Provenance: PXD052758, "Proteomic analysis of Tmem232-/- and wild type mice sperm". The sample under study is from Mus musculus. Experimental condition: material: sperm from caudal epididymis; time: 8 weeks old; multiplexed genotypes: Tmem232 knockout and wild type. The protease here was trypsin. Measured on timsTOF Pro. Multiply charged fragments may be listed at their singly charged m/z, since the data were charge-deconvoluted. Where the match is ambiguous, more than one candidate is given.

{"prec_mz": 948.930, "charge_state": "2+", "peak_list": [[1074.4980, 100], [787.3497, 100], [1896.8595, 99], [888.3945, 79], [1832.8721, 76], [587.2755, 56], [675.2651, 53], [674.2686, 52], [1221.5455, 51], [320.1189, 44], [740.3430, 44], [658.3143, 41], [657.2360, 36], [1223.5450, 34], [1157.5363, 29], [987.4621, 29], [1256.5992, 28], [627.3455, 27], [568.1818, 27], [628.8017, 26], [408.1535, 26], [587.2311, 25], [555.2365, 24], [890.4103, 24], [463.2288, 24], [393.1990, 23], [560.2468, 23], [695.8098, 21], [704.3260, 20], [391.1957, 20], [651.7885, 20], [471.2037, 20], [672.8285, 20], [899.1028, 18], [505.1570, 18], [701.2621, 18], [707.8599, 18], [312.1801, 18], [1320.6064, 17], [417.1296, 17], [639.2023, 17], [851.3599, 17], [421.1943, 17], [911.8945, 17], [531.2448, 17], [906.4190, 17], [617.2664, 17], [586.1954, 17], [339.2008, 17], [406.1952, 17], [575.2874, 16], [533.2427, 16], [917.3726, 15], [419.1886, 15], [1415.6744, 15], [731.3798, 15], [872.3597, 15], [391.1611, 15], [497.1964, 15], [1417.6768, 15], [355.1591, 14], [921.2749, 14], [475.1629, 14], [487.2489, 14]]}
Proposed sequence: GFDVASVM[Oxidation]SVTLSC[Carbamidomethyl]DHR
Confidence in the match: 0.99
Elemental formula: C78H125N23O28S2; Intensity explained: 47%; Bonds covered: 12 of 16; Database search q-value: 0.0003; Protein: Dihydrolipoyllysine-residue acetyltransferase component of pyruvate dehydrogenase complex, mitochondrial (Dlat, Q8BMF4); Position in protein: 600-616; Neutral mass: 1895.845 Da
Ions assigned:
y_2	312.1801
b_3	320.1189
a_4	391.1957
b_4	419.1886
y_4	587.2311
y_11-18^2+	651.7885
y_5-17	657.2360
b_7-18	658.3143
y_5	674.2686
y_12-17^2+	695.8098
y_12^2+	704.3260
y_6	787.3497
y_7	888.3945
y_16-17^2+	911.8945
y_8	987.4621
y_9	1074.4980
y_10-64	1157.5363
y_10	1221.5455
y_11-64	1256.5992
y_11	1320.6064
precursor	1896.8595